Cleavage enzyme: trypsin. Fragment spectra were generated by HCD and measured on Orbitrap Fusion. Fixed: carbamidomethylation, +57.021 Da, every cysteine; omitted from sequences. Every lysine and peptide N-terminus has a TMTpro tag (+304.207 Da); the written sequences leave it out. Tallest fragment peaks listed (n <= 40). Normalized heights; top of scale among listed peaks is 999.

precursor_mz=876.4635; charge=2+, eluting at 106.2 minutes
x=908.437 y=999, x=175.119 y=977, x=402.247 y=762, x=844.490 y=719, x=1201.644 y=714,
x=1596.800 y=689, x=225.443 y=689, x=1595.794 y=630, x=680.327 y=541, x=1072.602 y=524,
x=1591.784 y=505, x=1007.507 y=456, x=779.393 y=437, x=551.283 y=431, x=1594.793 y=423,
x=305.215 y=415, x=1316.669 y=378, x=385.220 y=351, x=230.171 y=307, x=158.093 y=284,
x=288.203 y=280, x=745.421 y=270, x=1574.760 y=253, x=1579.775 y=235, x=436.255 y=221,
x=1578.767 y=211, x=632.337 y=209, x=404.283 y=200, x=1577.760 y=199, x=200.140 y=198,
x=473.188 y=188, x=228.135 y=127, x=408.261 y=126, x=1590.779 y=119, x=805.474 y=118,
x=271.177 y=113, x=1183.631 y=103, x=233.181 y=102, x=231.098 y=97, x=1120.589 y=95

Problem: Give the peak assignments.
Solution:
* 175.119 = y1 +R
* 288.203 = y2 +L
* 402.247 = y3 +N
* 632.337 = y5 +TE
* 745.421 = y6 +L
* 844.490 = y7 +V
* 1072.602 = y9 +VE
* 1201.644 = y10 +E
* 1316.669 = y11 +D
* 436.255 = b1 +M
* 551.283 = b2 +D
* 680.327 = b3 +E
* 779.393 = b4 +V
* 908.437 = b5 +E
* 1007.507 = b6 +V
* 1120.589 = b7 +L
* 158.093 = y1-NH3
* 271.177 = y2-NH3
* 385.220 = y3-NH3
* 1183.631 = y10-H2O
* 408.261 = a1
* 200.140 = internal NL-CO
* 228.135 = internal NL
* 231.098 = internal TE
* 473.188 = internal DEVE
* 305.215 = intact tag

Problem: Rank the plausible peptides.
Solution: MDEVEVLTENLR
Posterior probability: 99%

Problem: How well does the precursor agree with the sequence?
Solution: The computed m/z is 876.4621; the error is therefore +1.6 ppm.